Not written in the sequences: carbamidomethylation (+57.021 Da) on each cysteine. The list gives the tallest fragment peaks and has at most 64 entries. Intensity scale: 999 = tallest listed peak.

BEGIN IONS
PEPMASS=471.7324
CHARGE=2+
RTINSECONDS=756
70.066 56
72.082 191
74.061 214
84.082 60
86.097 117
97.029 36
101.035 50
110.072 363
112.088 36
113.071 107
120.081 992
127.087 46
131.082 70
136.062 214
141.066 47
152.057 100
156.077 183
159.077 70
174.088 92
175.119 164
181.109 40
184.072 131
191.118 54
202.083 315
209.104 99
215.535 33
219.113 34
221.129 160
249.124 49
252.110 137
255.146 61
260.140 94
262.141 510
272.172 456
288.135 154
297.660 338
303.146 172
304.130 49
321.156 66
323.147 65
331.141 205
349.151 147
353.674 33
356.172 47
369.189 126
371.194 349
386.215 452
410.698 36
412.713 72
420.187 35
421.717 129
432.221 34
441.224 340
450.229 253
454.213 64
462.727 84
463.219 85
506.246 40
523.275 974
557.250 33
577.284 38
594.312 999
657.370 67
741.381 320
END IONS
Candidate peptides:
* [+43.0058]-GTFAHNPR: 90%
Chemical formula: C40H59N15O12
Theoretical neutral mass: 941.4468 Da
Precursor error: +3.7 ppm
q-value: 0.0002
Protein's organism: Candidatus Nitrospira
Measured neutral mass: 941.450 Da
Order taken from the database: none
What each peak is: y1 = 175.12 | y2 = 272.17 | y3 = 386.22 | y4 = 523.28 | y4^2 = 262.14 | y5 = 594.31 | y5^2 = 297.66 | y6 = 741.38 | y6^2 = 371.19 | y7^2 = 421.72 | b1 = 101.04 | b2 = 202.08 | b3 = 349.15 | b4 = 420.19 | b5 = 557.25 | y2-NH3 = 255.15 | y3-NH3 = 369.19 | y4-NH3 = 506.25 | y5-NH3 = 577.28 | y7-H2O^2 = 412.71 | b2-H2O = 184.07 | b3-H2O = 331.14 | a2 = 174.09 | a3 = 321.16 | precursor-H2O^2 = 462.73 | precursor-NH3^2 = 463.22 | internal AH-CO = 181.11 | internal FA-CO = 191.12 | internal AH = 209.10 | internal FA = 219.11 | internal TF-CO = 221.13 | internal TF = 249.12 | internal HN = 252.11 | internal AHN = 323.15 | internal FAH = 356.17 | imm(P) = 70.07 | imm(T) = 74.06 | imm(H) = 110.07 | imm(R-NH3) = 112.09 | imm(F) = 120.08

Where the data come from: Sample: Candidatus Nitrospira inopinata. enzyme=trypsin. The spectra come from Q Exactive HF, and fragmentation was by HCD.